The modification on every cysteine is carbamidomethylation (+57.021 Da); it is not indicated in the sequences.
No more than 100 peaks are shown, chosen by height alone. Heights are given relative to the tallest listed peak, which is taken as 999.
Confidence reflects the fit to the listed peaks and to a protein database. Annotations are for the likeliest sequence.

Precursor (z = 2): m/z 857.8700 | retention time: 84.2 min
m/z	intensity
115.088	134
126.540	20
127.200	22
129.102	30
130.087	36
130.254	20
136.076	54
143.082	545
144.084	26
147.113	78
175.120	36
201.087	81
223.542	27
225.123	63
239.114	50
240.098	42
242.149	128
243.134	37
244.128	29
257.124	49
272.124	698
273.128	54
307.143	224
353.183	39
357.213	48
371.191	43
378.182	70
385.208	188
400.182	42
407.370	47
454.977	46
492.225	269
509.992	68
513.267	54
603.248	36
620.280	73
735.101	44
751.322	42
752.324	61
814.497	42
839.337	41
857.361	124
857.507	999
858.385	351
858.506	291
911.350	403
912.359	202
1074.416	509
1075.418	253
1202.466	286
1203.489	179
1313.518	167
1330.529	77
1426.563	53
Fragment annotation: 147.113 y1 +K, 307.143 y2 +C, 378.182 y3 +A, 492.225 y4 +N, 620.280 y5 +Q, 751.322 y6 +M, 911.350 y7 +C, 1074.416 y8 +Y, 1202.466 y9 +Q, 1330.529 y10 +Q, 143.082 b2 +AA, 272.124 b3 +E, 385.208 b4 +L, 513.267 b5 +Q, 129.102 y1-H2O, 130.087 y1-NH3, 603.248 y5-NH3, 1313.518 y10-NH3, 115.088 a2, 244.128 a3, 357.213 a4, 201.087 AE internal, 225.123 EL-H2O internal, 242.149 LQ internal, 243.134 EL internal, 257.124 QQ internal, 353.183 ELQ-H2O internal, 371.191 ELQ internal, 136.076 imm(Y), 144.084 b2 isotope, 273.128 b3 isotope, 912.359 y7 isotope, 1075.418 y8 isotope
First choice: AAELQQYCMQNACK [secure]
Modifications: only the fixed ones
Theoretical neutral mass: 1713.7273 Da
Precursor error: -1.1 ppm
Stretches of unproven order: none

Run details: Taxon: Homo sapiens. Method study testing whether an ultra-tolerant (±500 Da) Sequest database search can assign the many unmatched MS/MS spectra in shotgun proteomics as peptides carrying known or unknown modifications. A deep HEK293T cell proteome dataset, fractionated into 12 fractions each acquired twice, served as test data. Recorded for this sample: strain: HEK293T; material: cells; method: Q Exactive, data-dependent MS/MS. For these spectra the fragmentation method was HCD.